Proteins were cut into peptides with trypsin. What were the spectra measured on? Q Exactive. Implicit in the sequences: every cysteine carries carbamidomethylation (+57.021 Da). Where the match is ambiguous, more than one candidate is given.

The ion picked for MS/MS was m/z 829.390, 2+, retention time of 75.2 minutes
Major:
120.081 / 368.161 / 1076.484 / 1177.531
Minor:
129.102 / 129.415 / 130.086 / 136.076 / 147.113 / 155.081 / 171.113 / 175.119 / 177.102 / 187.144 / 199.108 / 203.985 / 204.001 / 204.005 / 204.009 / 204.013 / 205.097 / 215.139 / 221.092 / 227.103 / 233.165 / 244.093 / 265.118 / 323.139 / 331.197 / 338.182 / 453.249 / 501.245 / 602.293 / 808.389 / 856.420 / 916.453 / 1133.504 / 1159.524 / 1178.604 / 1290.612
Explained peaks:
175.119  y1 +R
338.182  y2 +Y
501.245  y3 +Y
602.293  y4 +T
916.453  y8
1076.484  y9 +C
1177.531  y10 +T
1290.612  y11 +I
221.092  b2 +YG
368.161  b3 +F
1159.524  y10-H2O
171.113  int GL
177.102  int GF-CO
187.144  int IT-CO
205.097  int GF
215.139  int IT
265.118  int TY
120.081  immonium F
136.076  immonium Y
Rank 1: YGFITCSGGLTYYR
Conf.: 99%
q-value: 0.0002; Measured neutral mass: 1656.765 Da